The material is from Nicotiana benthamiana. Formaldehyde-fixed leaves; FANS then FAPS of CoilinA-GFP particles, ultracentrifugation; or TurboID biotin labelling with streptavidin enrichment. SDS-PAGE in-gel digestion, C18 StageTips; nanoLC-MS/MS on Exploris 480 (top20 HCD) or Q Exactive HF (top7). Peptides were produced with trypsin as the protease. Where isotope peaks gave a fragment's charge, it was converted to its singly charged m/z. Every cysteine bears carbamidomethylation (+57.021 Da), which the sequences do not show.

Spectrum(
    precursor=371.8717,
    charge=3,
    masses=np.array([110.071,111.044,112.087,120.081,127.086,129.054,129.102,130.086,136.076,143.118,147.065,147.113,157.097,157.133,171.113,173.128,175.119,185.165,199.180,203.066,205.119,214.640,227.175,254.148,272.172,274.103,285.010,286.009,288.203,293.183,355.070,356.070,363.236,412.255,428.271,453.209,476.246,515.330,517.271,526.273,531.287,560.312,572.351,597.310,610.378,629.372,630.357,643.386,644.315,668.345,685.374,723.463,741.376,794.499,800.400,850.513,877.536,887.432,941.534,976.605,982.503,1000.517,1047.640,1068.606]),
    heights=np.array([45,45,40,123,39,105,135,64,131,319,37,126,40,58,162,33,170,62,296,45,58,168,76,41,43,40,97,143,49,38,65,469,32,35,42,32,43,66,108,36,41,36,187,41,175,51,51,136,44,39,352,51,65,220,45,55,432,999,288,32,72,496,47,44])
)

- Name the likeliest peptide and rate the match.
  1) LLSDAADRPR (0.99)

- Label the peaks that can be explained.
  R-NH3 immonium 112.09; y_1 175.12; a_2 199.18; y_3++ 214.64; b_2 227.18; y_2 272.17; internal SDA 274.10; y_3 428.27; y_4-NH3 526.27; y_5-NH3 597.31; y_6-NH3 668.35; y_6 685.37; y_7 800.40; y_8 887.43; y_9-H2O 982.50; y_9 1000.52

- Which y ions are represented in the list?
  y1, y2, y3, y6, y7, y8 and y9.

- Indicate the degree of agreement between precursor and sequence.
  Calculation gives m/z 371.8719, hence an error of -0.5 ppm.

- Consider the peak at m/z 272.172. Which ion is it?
  It is y_2 at m/z 272.172: the last 2 residues (PR), charge 1+.